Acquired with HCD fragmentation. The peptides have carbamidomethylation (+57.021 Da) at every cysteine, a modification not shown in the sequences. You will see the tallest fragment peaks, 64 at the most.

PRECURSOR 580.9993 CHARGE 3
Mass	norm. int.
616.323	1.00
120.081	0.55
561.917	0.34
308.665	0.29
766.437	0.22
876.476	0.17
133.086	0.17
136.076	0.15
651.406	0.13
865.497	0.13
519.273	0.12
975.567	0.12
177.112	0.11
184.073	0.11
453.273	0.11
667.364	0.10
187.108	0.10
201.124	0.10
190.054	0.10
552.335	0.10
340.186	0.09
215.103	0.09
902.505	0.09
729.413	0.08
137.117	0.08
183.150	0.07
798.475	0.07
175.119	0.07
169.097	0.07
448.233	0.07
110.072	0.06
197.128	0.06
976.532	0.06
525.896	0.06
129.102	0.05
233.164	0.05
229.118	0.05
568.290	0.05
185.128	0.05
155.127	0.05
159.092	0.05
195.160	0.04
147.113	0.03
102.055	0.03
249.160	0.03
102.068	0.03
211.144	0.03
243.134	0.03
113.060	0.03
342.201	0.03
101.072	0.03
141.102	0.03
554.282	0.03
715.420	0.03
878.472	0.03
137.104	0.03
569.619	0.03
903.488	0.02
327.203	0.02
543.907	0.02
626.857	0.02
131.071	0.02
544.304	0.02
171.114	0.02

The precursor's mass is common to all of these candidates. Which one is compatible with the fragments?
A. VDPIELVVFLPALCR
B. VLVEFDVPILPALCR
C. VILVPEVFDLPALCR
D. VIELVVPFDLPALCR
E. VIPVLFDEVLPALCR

A, peptide VDPIELVVFLPALCR. Matched b and y ion counts: 13 for A, 6 for B, 7 for C, 7 for D and 6 for E.

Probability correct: 0.99
Fragment matches:
102.06,E immonium
120.08,F immonium
141.10,int PA-CO
169.10,int PA
175.12,y1
183.15,int PI-CO
185.13,int AL
187.11,a2
211.14,int PI
215.10,b2
243.13,int IE
308.67,y5++
340.19,int PIE
342.20,int ELV
448.23,y3
453.27,int PIEL
519.27,y4
552.34,int PIELV
554.28,b5
616.32,y5
651.41,int PIELVV
667.36,b6
715.42,y12++
729.41,y6
766.44,b7
865.50,b8
876.48,y7